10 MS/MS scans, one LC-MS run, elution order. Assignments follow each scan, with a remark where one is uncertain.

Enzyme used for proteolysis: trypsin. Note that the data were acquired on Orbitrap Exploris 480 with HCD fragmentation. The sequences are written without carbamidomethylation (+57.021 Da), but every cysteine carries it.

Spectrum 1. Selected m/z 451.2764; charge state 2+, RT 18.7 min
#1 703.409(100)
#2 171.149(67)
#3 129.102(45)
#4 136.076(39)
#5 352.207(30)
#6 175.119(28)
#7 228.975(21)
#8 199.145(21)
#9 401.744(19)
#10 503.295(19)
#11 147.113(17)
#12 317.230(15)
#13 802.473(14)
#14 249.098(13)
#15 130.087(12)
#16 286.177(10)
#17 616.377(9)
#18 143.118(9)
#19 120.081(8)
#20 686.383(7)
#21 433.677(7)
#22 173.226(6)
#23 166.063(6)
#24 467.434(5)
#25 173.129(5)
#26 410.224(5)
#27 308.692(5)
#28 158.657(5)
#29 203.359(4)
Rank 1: VVSLGEK[+14.0157]R
Est. probability: 85%
Marked peaks: 171.15 -> a_2, 175.12 -> y_1, 199.15 -> b_2, 286.18 -> b_3, 308.69 -> y_5++, 317.23 -> y_2, 352.21 -> y_6++, 401.74 -> y_7++, 503.30 -> y_4, 616.38 -> y_5, 686.38 -> y_6-NH3, 703.41 -> y_6, 802.47 -> y_7

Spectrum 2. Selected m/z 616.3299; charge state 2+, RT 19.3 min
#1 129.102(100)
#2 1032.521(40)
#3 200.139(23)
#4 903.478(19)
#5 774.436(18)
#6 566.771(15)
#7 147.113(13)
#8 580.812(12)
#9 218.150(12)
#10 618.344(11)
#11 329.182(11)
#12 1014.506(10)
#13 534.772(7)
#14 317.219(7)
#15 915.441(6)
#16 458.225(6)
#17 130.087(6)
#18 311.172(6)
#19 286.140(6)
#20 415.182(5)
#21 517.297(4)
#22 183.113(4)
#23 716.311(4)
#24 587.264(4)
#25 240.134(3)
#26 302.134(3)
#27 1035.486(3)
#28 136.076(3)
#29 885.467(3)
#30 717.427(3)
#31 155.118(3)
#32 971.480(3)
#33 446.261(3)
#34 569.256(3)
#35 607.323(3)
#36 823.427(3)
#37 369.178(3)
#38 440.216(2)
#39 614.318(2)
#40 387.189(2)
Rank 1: no confident match

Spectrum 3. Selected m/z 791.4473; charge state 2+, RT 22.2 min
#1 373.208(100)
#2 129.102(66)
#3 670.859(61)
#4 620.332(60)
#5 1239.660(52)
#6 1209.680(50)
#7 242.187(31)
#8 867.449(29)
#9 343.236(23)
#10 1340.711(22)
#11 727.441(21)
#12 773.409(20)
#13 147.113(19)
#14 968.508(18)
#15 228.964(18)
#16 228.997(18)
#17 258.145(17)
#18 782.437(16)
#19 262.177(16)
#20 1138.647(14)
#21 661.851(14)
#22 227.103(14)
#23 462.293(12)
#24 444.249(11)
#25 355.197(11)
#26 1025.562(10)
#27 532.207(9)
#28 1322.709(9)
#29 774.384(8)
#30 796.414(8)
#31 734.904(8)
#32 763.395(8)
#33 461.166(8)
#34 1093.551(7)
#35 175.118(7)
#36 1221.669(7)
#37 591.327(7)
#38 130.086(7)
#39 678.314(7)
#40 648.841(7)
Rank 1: IKTPGGK[+14.0157]EAELAPEK
Est. probability: 50%
Alternatives: IKTPGGKE[+14.0157]AELAPEK 15%; IKTPGGKEAE[+14.0157]LAPEK 15%
The fragments leave the site open.
Marked peaks, taking the likeliest candidate: 129.10 -> y_1-H2O, 130.09 -> y_1-NH3, 147.11 -> y_1, 227.10 -> int PE, 242.19 -> b_2, 258.15 -> y_2-H2O, 343.24 -> b_3, 355.20 -> y_3-H2O, 373.21 -> y_3, 444.25 -> y_4, 620.33 -> y_12++, 661.85 -> y_13-H2O++, 670.86 -> y_13++, 734.90 -> y_14++, 782.44 -> p-H2O++, 1025.56 -> b_10, 1138.65 -> b_11, 1209.68 -> b_12, 1239.66 -> y_12, 1340.71 -> y_13

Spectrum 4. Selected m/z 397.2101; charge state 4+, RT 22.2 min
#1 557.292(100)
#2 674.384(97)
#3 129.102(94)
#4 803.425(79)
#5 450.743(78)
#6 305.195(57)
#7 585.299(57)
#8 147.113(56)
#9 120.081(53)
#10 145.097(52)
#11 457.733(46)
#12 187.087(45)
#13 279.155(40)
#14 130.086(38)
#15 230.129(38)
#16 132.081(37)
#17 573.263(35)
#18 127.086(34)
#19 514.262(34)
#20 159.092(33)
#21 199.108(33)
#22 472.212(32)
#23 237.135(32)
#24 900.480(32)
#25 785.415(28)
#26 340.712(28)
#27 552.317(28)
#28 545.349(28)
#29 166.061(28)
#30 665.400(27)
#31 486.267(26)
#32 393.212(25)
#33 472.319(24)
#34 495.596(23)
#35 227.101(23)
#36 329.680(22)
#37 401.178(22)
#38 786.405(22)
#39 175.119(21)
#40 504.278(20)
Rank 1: TADREIPEEE[+14.0157]RVK
Est. probability: 45%
Alternatives: TADREIPEEER[+14.0157]VK 30%; TADREIPEE[+14.0157]ERVK 10%
The fragments leave the site open.
Marked peaks, taking the likeliest candidate: 129.10 -> y_1-H2O, 130.09 -> y_1-NH3, 145.10 -> a_2, 147.11 -> y_1, 393.21 -> y_6-H2O++, 401.18 -> int DRE, 450.74 -> y_7++, 472.21 -> int ADRE, 495.60 -> y_12+++, 514.26 -> int DREI, 573.26 -> b_5, 674.38 -> y_5, 785.42 -> y_6-H2O, 786.41 -> y_6-NH3, 803.43 -> y_6, 900.48 -> y_7

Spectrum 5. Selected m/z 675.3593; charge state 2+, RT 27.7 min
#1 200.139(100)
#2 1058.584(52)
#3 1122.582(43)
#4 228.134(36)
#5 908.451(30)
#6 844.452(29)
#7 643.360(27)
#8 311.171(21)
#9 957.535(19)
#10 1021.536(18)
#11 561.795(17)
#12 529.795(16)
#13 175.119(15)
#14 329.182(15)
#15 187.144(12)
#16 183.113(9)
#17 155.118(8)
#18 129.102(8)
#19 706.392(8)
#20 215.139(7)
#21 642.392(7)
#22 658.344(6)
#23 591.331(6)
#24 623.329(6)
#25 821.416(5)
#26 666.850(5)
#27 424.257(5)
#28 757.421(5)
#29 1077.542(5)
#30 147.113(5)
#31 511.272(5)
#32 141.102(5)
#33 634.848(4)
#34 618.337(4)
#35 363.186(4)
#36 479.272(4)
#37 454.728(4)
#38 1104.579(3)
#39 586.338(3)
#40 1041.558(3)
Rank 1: NITISDEM[+15.9949]IK[+14.0157]R
Est. probability: 65%
Alternatives: NITISDE[+14.0157]M[+15.9949]IKR 20%
The fragments leave the site open.
Marked peaks, taking the likeliest candidate: 175.12 -> y_1, 187.14 -> int IT-CO, 200.14 -> a_2, 215.14 -> int IT, 228.13 -> b_2, 311.17 -> b_3-H2O, 329.18 -> b_3, 424.26 -> b_4-H2O, 454.73 -> y_7++, 479.27 -> y_8-CH4SO++, 511.27 -> y_8++, 529.80 -> y_9-CH4SO++, 561.80 -> y_9++, 586.34 -> y_10-CH4SO++, 618.34 -> y_10++, 642.39 -> y_5-CH4SO, 643.36 -> p-CH4SO++, 666.85 -> p-NH3++, 706.39 -> y_5, 757.42 -> y_6-CH4SO, 821.42 -> y_6, 844.45 -> y_7-CH4SO, 908.45 -> y_7, 957.54 -> y_8-CH4SO, 1021.54 -> y_8, 1058.58 -> y_9-CH4SO, 1104.58 -> y_9-H2O, 1122.58 -> y_9

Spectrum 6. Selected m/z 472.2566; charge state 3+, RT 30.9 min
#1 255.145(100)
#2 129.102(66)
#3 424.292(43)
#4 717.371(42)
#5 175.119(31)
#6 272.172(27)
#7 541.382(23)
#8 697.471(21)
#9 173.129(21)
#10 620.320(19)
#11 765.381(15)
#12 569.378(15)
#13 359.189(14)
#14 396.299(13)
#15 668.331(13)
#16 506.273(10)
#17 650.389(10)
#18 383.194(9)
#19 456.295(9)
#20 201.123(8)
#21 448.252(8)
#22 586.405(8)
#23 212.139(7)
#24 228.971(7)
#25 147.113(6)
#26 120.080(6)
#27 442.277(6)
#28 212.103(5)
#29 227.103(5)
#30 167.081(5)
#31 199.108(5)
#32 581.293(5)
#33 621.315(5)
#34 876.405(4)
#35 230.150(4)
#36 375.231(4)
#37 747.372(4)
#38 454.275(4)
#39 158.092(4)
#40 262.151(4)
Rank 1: K[+14.0157]PAIPEPSESFAK
Est. probability: 25%
Marked peaks: 120.08 -> imm(F), 129.10 -> y_1-H2O, 147.11 -> y_1, 201.12 -> y_2-NH3, 383.19 -> y_7++, 396.30 -> a_4, 424.29 -> b_4, 581.29 -> y_5, 650.39 -> b_6, 668.33 -> y_6, 747.37 -> y_7-H2O, 765.38 -> y_7, 876.41 -> y_8-H2O

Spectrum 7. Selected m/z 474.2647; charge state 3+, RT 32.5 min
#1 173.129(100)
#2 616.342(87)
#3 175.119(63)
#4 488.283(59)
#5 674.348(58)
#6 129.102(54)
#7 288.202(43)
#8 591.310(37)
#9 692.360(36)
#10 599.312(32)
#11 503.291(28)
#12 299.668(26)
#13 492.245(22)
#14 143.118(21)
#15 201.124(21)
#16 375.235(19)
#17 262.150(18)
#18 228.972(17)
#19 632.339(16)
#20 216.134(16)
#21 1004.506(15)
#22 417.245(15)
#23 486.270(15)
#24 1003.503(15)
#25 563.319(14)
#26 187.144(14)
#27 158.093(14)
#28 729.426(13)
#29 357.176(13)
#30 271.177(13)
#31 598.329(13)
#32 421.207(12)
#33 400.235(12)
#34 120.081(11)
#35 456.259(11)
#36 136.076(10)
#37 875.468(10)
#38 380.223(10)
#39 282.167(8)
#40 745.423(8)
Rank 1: YK[+14.0157]DAVTIQAEIR
Est. probability: 55%
Alternatives: YKD[+14.0157]AVTIQAEIR 30%
The fragments leave the site open.
Marked peaks, taking the likeliest candidate: 136.08 -> imm(Y), 158.09 -> y_1-NH3, 173.13 -> int VT-CO, 175.12 -> y_1, 201.12 -> int VT, 271.18 -> y_2-NH3, 288.20 -> y_2, 299.67 -> y_5-H2O++, 417.25 -> y_3, 421.21 -> b_3, 488.28 -> y_4, 492.25 -> b_4, 563.32 -> a_5, 591.31 -> b_5, 598.33 -> y_5-H2O, 599.31 -> y_5-NH3, 616.34 -> y_5, 674.35 -> b_6-H2O, 692.36 -> b_6, 729.43 -> y_6

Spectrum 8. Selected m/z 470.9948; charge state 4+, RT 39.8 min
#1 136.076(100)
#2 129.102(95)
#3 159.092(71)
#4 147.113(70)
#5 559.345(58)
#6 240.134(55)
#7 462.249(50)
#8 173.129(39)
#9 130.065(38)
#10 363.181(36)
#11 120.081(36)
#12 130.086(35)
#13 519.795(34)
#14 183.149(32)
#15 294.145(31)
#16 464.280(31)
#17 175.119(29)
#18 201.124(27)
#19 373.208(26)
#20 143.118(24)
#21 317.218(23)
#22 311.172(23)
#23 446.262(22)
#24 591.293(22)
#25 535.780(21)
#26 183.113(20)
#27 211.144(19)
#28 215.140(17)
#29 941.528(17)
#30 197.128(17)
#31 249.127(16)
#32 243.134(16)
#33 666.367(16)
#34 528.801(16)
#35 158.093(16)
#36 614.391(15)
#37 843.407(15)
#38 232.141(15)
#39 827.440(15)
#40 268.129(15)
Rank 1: not identified

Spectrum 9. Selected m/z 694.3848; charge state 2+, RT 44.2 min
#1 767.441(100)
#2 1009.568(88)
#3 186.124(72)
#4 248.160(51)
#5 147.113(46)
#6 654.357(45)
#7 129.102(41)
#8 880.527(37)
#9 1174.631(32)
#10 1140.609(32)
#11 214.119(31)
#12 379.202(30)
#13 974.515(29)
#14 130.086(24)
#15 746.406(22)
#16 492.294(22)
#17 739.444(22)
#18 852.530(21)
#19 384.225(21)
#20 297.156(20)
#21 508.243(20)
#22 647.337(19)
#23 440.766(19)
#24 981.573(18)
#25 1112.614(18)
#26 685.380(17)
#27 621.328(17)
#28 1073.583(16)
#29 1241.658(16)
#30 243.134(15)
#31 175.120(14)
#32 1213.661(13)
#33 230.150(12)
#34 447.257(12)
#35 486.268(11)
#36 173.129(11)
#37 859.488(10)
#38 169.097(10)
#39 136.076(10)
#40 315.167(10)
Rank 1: unknown

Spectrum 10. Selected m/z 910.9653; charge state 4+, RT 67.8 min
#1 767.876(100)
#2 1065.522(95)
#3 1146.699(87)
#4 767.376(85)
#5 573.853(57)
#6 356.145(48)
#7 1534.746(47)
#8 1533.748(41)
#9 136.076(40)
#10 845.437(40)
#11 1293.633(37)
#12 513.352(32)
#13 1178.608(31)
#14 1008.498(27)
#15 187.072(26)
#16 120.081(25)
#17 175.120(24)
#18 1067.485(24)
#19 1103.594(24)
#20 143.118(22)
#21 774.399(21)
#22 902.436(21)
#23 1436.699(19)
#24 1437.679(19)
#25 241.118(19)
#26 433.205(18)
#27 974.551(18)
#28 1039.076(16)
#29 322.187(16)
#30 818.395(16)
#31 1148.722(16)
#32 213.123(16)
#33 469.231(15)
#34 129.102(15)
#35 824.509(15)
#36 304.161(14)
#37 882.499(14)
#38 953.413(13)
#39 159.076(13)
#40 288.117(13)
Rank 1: SENMK[+14.0157]WYNGPTLEEALDM[+15.9949]LEIPPKPVDKPLR
Est. probability: 25%
Alternatives: SE[+14.0157]NMKWYNGPTLEEALDM[+15.9949]LEIPPKPVDKPLR 10%
The fragments leave the site open.
Marked peaks, taking the likeliest candidate: 136.08 -> imm(Y), 175.12 -> y_1, 513.35 -> y_4, 573.85 -> y_10++, 824.51 -> y_7, 882.50 -> y_15++, 953.41 -> b_7, 974.55 -> y_17++, 1039.08 -> y_18++, 1103.59 -> y_19++, 1146.70 -> y_10